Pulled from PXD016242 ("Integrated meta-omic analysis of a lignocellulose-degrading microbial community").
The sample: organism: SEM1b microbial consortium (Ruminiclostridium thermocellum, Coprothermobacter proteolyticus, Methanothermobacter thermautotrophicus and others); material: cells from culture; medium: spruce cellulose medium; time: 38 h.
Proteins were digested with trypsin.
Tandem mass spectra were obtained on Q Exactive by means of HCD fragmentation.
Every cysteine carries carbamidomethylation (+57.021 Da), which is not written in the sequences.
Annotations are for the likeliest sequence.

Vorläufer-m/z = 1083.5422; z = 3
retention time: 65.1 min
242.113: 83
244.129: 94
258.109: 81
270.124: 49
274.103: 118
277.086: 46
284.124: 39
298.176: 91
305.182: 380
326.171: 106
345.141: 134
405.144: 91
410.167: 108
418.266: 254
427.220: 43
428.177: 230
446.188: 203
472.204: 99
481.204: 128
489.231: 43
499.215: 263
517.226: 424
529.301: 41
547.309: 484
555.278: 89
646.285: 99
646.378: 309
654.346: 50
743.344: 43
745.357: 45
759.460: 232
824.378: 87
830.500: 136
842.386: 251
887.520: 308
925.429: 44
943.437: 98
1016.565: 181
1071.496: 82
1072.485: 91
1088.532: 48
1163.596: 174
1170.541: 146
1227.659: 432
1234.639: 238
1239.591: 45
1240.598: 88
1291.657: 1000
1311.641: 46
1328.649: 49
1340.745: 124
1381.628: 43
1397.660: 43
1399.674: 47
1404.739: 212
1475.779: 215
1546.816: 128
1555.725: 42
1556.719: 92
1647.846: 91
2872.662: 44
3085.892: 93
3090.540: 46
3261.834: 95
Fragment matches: 305.182 (y3+); 418.266 (y4+); 547.309 (y5+); 646.378 (y6+); 759.460 (y7+); 830.500 (y8+); 887.520 (y9+); 1016.565 (y10+); 1163.596 (y11+); 1234.639 (y12+); 1291.657 (y13+); 1404.739 (y14+); 1475.779 (y15+); 1546.816 (y16+); 446.188 (b5+); 517.226 (b6+); 842.386 (b9+); 943.437 (b10+); 1071.496 (b11+); 529.301 (y5-H2O+); 1227.659 (y13-CH4SO+); 1340.745 (y14-CH4SO+); 242.113 (b3-H2O+); 428.177 (b5-H2O+); 499.215 (b6-H2O+); 824.378 (b9-H2O+); 925.429 (b10-H2O+); 1397.660 (b15-H2O+); 489.231 (a6+); 244.129 (internal VGS); 258.109 (internal GEA); 274.103 (internal SGE); 277.086 (internal M[Oxidation]E); 284.124 (internal APD); 326.171 (internal PDI); 345.141 (internal SGEA); 405.144 (internal GAM[Oxidation]E); 427.220 (internal PDIT); 555.278 (internal PDITQ); 654.346 (internal PDITQV)
Assignment: ATSGEAPDITQVGSTWTAAIGAM[Oxidation]EGALVELTGK
Match confidence: very strong
Modified residues: oxidation on M23 | Theoretical neutral mass: 3247.5918 Da | Precursor mass error: +4.0 ppm | Source protein: Extracellular solute-binding protein family 1 (Cthe_1020, A3DE73) | Position in protein: 101-133 | Neutral mass: 3247.605 Da | Peptide ends: one end was not made by the enzyme | Residues the ladder does not order: A1-E5, P7-I9, V12-T17, T31-K33